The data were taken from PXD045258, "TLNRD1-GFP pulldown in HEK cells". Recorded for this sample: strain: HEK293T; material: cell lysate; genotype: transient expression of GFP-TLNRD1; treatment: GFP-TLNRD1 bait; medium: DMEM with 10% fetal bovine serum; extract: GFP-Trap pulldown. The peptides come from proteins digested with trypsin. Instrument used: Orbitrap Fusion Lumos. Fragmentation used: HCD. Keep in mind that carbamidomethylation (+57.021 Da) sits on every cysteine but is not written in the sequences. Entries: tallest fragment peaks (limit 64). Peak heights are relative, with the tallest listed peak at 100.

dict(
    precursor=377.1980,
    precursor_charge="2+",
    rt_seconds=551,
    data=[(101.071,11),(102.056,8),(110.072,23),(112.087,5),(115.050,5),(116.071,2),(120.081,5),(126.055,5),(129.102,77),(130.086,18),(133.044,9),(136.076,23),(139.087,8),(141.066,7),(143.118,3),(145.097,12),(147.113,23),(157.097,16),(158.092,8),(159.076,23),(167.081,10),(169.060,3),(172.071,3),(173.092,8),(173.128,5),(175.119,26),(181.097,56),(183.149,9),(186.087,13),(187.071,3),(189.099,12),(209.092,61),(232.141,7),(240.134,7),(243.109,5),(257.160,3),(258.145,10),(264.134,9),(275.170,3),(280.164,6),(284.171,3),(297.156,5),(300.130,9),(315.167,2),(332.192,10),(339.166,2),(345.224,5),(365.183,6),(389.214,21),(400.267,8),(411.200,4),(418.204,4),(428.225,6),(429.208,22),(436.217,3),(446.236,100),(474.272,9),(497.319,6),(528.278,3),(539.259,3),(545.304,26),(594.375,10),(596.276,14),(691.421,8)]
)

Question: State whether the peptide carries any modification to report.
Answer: Yes, specifically cyclisation to pyroglutamate on the N-terminus.

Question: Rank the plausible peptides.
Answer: [Gln->pyro-Glu]-QPVGGGQK (99%)

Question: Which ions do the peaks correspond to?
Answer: {"101.07": "Imm-Q", "115.05": "int(GG)", "129.10": "y(1)-H2O", "130.09": "y(1)-NH3", "147.11": "y(1)", "157.10": "int(VG)", "158.09": "int(GQ-CO)", "172.07": "int(GGG)", "181.10": "a(2)", "186.09": "int(GQ)", "209.09": "b(2)", "243.11": "int(GGQ)", "257.16": "y(2)-H2O", "258.15": "y(2)-NH3", "275.17": "y(2)", "280.16": "a(3)", "300.13": "int(GGGQ)", "315.17": "y(3)-NH3", "332.19": "y(3)", "365.18": "b(4)", "389.21": "y(4)", "429.21": "y(5)-NH3", "446.24": "y(5)", "528.28": "y(6)-NH3", "545.30": "y(6)"}